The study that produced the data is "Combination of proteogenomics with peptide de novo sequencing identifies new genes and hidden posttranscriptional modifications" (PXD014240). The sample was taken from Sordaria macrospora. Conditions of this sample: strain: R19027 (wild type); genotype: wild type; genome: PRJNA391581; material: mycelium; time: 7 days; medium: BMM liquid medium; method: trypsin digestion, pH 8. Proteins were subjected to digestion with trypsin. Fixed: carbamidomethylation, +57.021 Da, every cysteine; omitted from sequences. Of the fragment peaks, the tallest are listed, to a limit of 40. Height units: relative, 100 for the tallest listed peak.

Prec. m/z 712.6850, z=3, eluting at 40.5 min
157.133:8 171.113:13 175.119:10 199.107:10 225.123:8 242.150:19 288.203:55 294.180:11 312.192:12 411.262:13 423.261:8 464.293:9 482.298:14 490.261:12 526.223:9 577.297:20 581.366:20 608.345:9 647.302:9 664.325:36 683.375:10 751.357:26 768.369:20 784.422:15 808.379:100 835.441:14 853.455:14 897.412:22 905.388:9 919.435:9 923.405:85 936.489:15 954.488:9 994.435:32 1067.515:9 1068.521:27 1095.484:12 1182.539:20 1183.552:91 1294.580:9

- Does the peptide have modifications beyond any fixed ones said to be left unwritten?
  Yes, the peptide has deamidation on N15.

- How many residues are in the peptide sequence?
  Number of residues: 23.

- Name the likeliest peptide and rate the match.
  VAPTLVSGGATSTAN[+0.9840]GSSSSDLR
Match confidence: 99%

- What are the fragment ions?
  808.379: y8 | 923.405: y9 | 288.203: y2 | 664.325: y6 | 994.435: y10 | 1068.521: precursor(2+) | 751.357: y7 | 577.297: y5 | 581.366: b6 | 482.298: b5 | 171.113: b2 | 411.262: int. PTLV | 1095.484: y11 | 312.192: int. PTL | 490.261: y4 | 294.180: int. PTL-H2O | 199.107: int. PT | 175.119: y1 | 905.388: y9-H2O | 647.302: y6-NH3

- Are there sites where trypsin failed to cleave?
  It has none.

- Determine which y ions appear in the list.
  y1, y2, y4, y5, y6, y7, y8, y9, y10 and y11.

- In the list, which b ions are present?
  b2, b5 and b6.